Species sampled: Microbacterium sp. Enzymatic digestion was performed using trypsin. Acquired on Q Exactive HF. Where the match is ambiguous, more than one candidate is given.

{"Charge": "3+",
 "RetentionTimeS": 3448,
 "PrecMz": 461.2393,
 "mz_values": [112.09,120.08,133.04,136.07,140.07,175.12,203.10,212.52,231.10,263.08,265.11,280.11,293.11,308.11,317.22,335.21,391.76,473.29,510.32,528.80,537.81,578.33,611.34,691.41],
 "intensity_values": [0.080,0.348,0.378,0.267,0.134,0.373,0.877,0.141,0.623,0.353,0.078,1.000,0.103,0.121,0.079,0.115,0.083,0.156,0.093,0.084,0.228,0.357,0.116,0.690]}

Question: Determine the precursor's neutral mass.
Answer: In daltons, 1380.696, from (m/z − 1.00728) × 3.

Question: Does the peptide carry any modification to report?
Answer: Yes, the peptide carries carbamidomethylation on C1.

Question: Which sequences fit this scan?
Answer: C(cam)FEYLAAPVRR
Conf.: 99%

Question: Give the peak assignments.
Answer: immonium R-NH3 (112.09) | immonium F (120.08) | a1 (133.04) | immonium Y (136.07) | y1 (175.12) | a2 (280.11) | internal EY (293.11) | b2 (308.11) | y6(2+) (335.21) | y7(2+) (391.76) | y8(2+) (473.29) | y4-NH3 (510.32) | y9-H2O(2+) (528.80) | y9(2+) (537.81) | y10(2+) (611.34)